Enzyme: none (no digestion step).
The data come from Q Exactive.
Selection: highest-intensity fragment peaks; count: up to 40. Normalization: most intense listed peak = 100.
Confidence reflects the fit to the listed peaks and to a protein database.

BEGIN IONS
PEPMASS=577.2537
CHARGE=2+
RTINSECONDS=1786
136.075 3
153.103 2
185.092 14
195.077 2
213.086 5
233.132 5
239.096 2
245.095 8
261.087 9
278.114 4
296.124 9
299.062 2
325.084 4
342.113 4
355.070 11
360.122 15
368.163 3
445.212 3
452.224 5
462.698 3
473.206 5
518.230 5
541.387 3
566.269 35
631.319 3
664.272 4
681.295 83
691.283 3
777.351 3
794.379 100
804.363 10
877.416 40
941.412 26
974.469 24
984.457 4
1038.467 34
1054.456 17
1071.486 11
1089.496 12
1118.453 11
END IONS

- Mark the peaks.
  immonium Y 136.075, a2 185.092, b2-18 195.077, b2 213.086, internal PM[Oxidation] 245.095, b3-64 296.124, b3-18 342.113, b3 360.122, a4 445.212, y3 452.224, y7-17^2+ 462.698, b4 473.206, y4 566.269, y5-17 664.272, y5 681.295, y6-17 777.351, y6 794.379, y7-64 877.416, y7 941.412, y8-64 974.469, y8 1038.467

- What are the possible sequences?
  DPM[Oxidation]IDNNRY
Probability: 99%

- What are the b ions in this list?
  b2, b3 and b4.

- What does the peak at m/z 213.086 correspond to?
  Ion b2 is the peak at m/z 213.086: the first 2 residues (DP), charge 1+.